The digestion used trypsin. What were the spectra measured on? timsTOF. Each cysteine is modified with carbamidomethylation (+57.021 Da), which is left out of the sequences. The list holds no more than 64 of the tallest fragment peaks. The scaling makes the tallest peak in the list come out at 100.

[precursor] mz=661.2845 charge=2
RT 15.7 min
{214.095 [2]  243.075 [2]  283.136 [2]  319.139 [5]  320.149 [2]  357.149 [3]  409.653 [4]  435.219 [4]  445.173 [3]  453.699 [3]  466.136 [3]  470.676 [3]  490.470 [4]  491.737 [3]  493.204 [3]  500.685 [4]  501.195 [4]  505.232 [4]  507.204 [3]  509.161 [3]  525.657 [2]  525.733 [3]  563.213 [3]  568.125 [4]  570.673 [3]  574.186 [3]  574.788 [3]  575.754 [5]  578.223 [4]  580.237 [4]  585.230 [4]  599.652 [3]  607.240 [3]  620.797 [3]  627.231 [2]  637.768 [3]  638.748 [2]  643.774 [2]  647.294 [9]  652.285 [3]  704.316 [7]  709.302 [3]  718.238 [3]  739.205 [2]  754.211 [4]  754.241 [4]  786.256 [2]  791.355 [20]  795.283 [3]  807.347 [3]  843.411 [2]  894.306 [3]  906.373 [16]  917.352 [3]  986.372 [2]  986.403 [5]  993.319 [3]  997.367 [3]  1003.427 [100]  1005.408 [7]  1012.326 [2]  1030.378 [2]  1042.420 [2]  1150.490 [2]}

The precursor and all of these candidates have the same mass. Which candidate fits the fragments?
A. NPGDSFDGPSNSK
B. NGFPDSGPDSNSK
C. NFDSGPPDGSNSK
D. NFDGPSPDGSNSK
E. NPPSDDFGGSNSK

B: NGFPDSGPDSNSK.

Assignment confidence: 99%
Explained peaks: y10 at 1003.427, y8 at 791.355, y9 at 906.373, y6 at 647.294, y7 at 704.316, b3 at 319.139, y10-NH3 at 986.403, y11^2 at 575.754, y4 at 435.219, int. PDSNS at 501.195, y9^2 at 453.699, y9-NH3^2 at 445.173, p-H2O^2 at 652.285, y11 at 1150.490